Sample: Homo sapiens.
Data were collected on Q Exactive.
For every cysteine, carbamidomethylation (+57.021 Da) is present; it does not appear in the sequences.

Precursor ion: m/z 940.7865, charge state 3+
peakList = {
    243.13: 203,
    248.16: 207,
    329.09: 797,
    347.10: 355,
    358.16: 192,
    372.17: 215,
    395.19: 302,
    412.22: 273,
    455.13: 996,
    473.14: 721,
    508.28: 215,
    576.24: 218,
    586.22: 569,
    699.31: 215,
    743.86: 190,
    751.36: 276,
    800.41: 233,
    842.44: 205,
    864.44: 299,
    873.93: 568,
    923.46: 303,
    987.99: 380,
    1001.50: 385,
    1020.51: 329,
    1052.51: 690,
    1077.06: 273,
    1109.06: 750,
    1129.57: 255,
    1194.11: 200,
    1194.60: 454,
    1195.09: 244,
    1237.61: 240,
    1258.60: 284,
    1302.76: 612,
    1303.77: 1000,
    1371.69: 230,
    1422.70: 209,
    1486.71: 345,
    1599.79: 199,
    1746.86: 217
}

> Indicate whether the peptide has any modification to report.
Yes. To report: oxidation on M22.

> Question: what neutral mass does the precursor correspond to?
Neutral mass = 3 × (m/z − 1.00728) = 2819.338 Da.

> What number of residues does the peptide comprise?
24 residues long.

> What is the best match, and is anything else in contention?
- EGCSGLLEEVFLDLEQHLNELM[Oxidation]TK	secure

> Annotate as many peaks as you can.
243.13 -> int LE, 248.16 -> y2, 329.09 -> b3-H2O, 347.10 -> b3, 358.16 -> int EEV, 372.17 -> int LEE, 395.19 -> y3, 473.14 -> b5-H2O, 508.28 -> y4, 586.22 -> b6-H2O, 699.31 -> b7-H2O, 743.86 -> y12(2+), 751.36 -> y6, 800.41 -> y13(2+), 864.44 -> y7, 873.93 -> y14(2+), 923.46 -> y15(2+), 987.99 -> y16(2+), 1001.50 -> y8, 1020.51 -> y17-CH4SO(2+), 1052.51 -> y17(2+), 1077.06 -> y18-CH4SO(2+), 1109.06 -> y18(2+), 1129.57 -> y9, 1194.11 -> y20(2+), 1194.60 -> y10-CH4SO, 1237.61 -> y21(2+), 1258.60 -> y10, 1371.69 -> y11, 1422.70 -> y12-CH4SO, 1486.71 -> y12, 1599.79 -> y13, 1746.86 -> y14

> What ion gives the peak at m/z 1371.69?
At m/z 1371.69: y11, corresponding to the last 11 residues (LEQHLNELMTK), charge 1+.

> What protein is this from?
Exocyst complex component 3 (EXOC3, O60645), residues 537 to 560.